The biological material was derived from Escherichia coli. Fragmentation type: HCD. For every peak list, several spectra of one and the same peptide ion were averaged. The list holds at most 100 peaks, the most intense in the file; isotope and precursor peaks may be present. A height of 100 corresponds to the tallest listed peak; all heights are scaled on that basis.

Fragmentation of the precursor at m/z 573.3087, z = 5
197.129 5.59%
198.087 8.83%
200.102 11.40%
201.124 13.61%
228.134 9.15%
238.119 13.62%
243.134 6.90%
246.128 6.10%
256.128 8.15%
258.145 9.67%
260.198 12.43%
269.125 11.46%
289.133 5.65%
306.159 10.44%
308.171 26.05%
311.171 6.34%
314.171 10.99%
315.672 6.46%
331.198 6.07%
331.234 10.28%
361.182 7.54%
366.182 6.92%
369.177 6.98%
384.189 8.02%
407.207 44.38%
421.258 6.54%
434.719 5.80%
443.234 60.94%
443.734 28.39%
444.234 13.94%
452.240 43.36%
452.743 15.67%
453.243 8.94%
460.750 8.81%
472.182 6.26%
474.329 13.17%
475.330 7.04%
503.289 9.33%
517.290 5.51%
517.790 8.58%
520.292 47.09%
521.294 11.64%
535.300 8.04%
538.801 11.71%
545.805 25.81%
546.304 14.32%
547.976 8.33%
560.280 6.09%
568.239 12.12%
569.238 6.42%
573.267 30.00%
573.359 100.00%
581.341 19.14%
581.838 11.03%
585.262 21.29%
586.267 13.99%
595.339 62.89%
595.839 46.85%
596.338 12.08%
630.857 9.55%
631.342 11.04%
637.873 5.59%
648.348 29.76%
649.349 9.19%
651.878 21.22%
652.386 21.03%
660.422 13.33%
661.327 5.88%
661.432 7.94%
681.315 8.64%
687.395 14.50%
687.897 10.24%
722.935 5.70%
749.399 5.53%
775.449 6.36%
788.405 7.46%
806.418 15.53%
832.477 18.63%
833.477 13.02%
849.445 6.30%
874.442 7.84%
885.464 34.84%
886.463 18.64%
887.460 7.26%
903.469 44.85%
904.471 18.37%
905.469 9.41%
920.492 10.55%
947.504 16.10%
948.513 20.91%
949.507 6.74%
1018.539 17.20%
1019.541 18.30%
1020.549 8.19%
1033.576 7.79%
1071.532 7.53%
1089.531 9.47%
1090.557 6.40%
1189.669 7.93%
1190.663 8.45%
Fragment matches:
y2 +MR 306.159
y3 +T 407.207
y4 +L 520.292
y5 +Q 648.348
y6 +T 749.399
y7 +G 806.418
y8 +P 903.469
y8(2+) 452.240
y10 +GE 1089.531
b3 +GHI 308.171
b4 +I 421.258
b5 +N 535.300
b8 +KGE 849.445
b9 +A 920.492
b9(2+) 460.750
b10 +I 1033.576
b10(2+) 517.290
b11(2+) +G 545.805
b12 +V 1189.669
b12(2+) 595.339
b13(2+) +I 651.878
b14(2+) +A 687.395
y2-17 289.133
y5-18(2+) 315.672
y7-18 788.405
y8-18 885.464
y8-18(2+) 443.234
y10-18 1071.532
int(SI) 201.124
int(IN) 228.134
int(PGT-18) 238.119
int(PGT) 256.128
int(SIG) 258.145
int(EAI) 314.171
int(PGTQ) 384.189
y8-18(2+)+i 443.734
y8-18(2+)+2i 444.234
y8(2+)+i 452.743
y8(2+)+2i 453.243
y4+i 521.294
b11(2+)+i 546.304
b12(2+)+i 595.839
b12(2+)+2i 596.338
y5+i 649.349
b13(2+)+i 652.386
b14(2+)+i 687.897
y8-18+i 886.463
y8-18+2i 887.460
y8+i 904.471
y8+2i 905.469
b12+i 1190.663
Peptide candidates:
  GHIINKGEAIGVIAAQ(deam)SIGEPGTQLTMR (99%)
Elemental formula: C123H208N36O40S; Calculated mass: 2861.5069 Da; Explained intensity: 60%; Backbone bonds with an ion: 18 of 27; Source protein: DNA-directed RNA polymerase subunit beta' (rpoC, P0A8T7); Location: 906-933; Taxon: Escherichia coli; Residues whose order the peaks leave open: G1-I3, K6-E8, A15-I18, G19-E20, M27-R28